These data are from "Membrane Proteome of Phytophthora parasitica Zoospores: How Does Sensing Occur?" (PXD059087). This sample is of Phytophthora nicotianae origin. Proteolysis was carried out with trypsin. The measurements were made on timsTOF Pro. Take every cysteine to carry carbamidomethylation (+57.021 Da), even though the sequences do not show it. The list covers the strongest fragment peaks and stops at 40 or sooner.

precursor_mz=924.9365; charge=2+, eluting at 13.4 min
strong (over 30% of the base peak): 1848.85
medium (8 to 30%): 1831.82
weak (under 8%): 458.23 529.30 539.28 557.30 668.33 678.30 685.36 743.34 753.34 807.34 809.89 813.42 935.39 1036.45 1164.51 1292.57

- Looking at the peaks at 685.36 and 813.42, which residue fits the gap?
  The interval measures 128.06 and matches glutamine (Q), residue mass 128.06.

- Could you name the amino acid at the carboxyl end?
  That is lysine (K).

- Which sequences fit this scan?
  1) TELNVQQTQEDTDEAK (prob. 99%)

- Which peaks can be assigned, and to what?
  b4 (458.23); a5 (529.30); b5-H2O (539.28); b5 (557.30); b6-NH3 (668.33); y6 (678.30); b6 (685.36); y13^2+ (753.34); y7 (807.34); y14^2+ (809.89); b7 (813.42); y8 (935.39); y9 (1036.45); y10 (1164.51); y11 (1292.57); p (1848.85)

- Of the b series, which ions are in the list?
  b4, b5, b6 and b7.